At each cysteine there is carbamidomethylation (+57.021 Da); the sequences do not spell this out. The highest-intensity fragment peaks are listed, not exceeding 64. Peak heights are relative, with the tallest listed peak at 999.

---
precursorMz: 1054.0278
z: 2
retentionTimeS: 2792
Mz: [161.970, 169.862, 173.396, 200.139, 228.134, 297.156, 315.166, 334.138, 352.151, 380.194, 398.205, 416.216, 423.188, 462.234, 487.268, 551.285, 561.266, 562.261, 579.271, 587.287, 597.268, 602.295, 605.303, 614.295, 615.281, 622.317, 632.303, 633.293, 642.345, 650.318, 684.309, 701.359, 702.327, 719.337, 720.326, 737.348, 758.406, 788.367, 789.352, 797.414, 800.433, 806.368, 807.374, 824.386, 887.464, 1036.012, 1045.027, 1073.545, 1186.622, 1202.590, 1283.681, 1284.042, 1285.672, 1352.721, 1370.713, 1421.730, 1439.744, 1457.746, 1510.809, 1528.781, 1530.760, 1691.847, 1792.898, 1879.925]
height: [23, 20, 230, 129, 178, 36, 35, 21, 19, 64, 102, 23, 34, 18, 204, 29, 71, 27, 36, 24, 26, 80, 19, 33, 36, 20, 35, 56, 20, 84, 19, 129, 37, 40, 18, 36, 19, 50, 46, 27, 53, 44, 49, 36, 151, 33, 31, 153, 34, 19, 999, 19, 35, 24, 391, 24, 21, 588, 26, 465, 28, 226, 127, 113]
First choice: NLSTYASSPIWSVVDGPWK
How sure: 99%
Modified residues: none; Chemical formula: C98H143N23O29; Calculated mass: 2106.0422 Da; Mass error: -0.5 ppm; Share of listed intensity explained: 83%; Cleavages seen: 14 of 18; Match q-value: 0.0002; Protein: Bacterial extracellular solute-binding protein (FEAC_09250, A0A0D8FVB3); Residues: 235-253; Taxon: Ferrimicrobium acidiphilum; Order not shown by the fragments: N1-L2, G16-K19
Assignments: 200.14 is a2, 228.13 is b2, 297.16 is b3-18, 315.17 is b3, 334.14 is int STY-18, 352.15 is int STY, 398.21 is b4-18, 416.22 is b4, 423.19 is int STYA, 487.27 is y4, 561.27 is b5-18, 602.30 is y5, 622.32 is a6, 632.30 is b6-18, 633.29 is b6-17, 642.35 is y11^2+, 650.32 is b6, 701.36 is y6, 719.34 is b7-18, 720.33 is b7-17, 737.35 is b7, 800.43 is y7, 806.37 is b8-18, 824.39 is b8, 887.46 is y8, 1045.03 is parent-18^2+, 1073.55 is y9, 1186.62 is y10, 1202.59 is b11-18, 1283.68 is y11, 1370.71 is y12, 1439.74 is y13-18, 1457.75 is y13, 1528.78 is y14, 1691.85 is y15, 1792.90 is y16, 1879.93 is y17

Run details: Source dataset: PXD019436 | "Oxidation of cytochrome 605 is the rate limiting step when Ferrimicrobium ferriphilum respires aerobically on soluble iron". The sample material stems from Ferrimicrobium acidiphilum DSM 19497. The sample: run type: fraction series; strain: DSM 19497; material: cells; fraction: basic reverse phase fraction 03. Digestion protease: trypsin. Setup: Orbitrap Fusion, HCD.